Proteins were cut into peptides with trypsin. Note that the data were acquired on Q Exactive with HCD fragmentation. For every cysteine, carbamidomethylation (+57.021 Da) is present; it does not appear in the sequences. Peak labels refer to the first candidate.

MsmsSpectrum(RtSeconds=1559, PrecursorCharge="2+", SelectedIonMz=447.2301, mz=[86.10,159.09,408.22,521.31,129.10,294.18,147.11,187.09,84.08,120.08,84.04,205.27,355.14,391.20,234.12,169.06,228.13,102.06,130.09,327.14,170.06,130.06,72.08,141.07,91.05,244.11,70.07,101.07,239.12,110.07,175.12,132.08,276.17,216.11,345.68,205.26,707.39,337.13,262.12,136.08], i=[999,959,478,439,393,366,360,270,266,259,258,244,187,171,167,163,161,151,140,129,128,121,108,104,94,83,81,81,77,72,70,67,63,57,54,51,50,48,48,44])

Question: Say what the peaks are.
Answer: 147.11 -> y1; 294.18 -> y2; 408.22 -> y3; 521.31 -> y4; 707.39 -> y5; 129.10 -> y1-H2O; 130.09 -> y1-NH3; 276.17 -> y2-H2O; 391.20 -> y3-NH3; 345.68 -> y5-NH3++; 169.06 -> b2-H2O; 355.14 -> b3-H2O; 102.06 -> a1; 216.11 -> internal GW-CO; 228.13 -> internal LN; 234.12 -> internal NF-CO; 244.11 -> internal GW; 262.12 -> internal NF; 84.04 -> E-H2O immonium; 84.08 -> K-NH3 immonium; 86.10 -> L/I immonium; 120.08 -> F immonium; 159.09 -> W immonium

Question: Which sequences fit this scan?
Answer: EGWLNFK 99%

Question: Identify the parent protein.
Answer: Acyl-coenzyme A synthetase ACSM2, mitochondrial (Acsm2, Q8K0L3), residues 189 to 195.

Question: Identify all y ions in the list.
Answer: y1, y2, y3, y4 and y5.

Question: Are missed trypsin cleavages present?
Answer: There are none.

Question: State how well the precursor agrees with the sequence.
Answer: Theoretical m/z = 447.2294, thus error = +1.5 ppm.